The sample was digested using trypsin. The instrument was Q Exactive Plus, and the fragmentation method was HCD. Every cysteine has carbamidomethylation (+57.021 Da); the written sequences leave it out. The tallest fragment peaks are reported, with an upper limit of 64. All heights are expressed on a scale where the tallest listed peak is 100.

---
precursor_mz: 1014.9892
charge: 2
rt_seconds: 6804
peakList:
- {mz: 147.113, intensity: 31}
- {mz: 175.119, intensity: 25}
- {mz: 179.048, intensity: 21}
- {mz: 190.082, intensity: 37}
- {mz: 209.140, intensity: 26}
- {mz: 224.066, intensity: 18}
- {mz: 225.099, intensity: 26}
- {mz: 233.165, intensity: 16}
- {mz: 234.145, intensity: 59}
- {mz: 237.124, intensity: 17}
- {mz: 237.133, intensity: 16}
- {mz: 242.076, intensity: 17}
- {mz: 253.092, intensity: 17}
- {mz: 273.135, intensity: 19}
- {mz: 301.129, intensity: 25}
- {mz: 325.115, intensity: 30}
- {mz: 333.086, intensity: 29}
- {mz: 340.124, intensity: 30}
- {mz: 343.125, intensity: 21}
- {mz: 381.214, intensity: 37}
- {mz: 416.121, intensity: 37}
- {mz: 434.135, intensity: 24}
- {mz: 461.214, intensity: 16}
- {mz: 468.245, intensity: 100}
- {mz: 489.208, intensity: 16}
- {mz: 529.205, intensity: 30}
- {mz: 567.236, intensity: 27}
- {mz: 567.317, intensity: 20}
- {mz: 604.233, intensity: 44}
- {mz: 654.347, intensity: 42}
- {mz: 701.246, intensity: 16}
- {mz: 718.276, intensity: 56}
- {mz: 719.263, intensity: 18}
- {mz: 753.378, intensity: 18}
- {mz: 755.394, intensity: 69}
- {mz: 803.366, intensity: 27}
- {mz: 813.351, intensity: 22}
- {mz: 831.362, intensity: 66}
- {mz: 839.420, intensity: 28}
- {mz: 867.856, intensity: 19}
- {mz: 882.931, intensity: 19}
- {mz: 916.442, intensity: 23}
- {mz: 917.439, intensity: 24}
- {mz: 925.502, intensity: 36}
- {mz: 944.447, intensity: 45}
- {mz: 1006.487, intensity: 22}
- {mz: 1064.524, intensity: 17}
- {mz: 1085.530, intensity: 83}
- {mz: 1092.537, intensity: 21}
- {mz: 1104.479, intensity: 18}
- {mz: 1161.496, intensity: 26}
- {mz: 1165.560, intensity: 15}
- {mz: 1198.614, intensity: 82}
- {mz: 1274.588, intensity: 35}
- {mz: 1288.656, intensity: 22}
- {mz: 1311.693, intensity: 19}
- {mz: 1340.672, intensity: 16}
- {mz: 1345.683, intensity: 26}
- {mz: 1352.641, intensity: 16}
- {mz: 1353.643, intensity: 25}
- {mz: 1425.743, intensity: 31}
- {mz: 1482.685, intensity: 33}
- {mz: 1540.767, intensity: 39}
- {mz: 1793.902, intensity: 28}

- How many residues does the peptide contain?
  Peptide length = 18 residues.

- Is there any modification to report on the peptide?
  Negative.

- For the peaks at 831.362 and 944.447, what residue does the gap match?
  It works out to 113.085, which fits leucine or isoleucine (L/I) (residue mass 113.084).

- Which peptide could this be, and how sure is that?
  TYSHDNIICGITSVSFSK - very high, 99%

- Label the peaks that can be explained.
  y1 = 147.113; int SH = 225.099; y2 = 234.145; a2 = 237.124; int HD = 253.092; int SHD = 340.124; y3 = 381.214; a4 = 461.214; y4 = 468.245; b4 = 489.208; y5 = 567.317; b5 = 604.233; y6 = 654.347; b6-NH3 = 701.246; b6 = 718.276; y7 = 755.394; a7 = 803.366; b7-H2O = 813.351; b7 = 831.362; y15^2+ = 839.420; y16^2+ = 882.931; y9 = 925.502; b8 = 944.447; y10 = 1085.530; b9 = 1104.479; b10 = 1161.496; y11 = 1198.614; b11 = 1274.588; y12 = 1311.693; y13 = 1425.743; y14 = 1540.767

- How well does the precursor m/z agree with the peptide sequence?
  Against the calculated m/z of 1014.9884, the error is +0.8 ppm.

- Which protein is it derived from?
  Guanine nucleotide-binding protein G(I)/G(S)/G(T) subunit beta-1 (Gnb1, P62874), residues 263 to 280.

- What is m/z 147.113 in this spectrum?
  The ion y1 accounts for m/z 147.113: the last residue (K), charge 1+.

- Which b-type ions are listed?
  b4, b5, b6, b7, b8, b9, b10 and b11.